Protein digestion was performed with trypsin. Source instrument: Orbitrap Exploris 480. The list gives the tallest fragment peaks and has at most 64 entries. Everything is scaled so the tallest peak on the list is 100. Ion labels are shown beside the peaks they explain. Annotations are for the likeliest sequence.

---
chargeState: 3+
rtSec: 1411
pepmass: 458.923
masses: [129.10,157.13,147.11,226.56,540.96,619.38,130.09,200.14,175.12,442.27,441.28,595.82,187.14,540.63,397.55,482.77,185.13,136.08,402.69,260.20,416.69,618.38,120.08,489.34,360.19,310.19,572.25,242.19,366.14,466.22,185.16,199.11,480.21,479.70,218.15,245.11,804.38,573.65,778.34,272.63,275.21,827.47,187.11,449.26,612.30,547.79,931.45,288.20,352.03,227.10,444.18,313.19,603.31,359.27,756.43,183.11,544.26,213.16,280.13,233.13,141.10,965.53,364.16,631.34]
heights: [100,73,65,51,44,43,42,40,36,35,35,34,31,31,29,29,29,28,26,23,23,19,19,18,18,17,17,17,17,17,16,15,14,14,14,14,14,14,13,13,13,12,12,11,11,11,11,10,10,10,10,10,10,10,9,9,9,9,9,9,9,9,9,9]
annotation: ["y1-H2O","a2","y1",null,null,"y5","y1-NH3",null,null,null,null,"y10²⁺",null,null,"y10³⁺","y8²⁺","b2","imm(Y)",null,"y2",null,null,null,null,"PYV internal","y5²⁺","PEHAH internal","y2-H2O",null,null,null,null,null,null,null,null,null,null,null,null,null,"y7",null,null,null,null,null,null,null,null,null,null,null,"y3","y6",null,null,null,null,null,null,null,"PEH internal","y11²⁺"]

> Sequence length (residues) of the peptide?
Number of residues: 12.

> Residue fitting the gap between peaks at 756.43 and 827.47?
Spacing 71.04 -> alanine (A), residue mass 71.04.

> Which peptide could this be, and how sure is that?
LAPEHAHPYVLK
Assignment confidence: very high, 99%
Competing matches: none close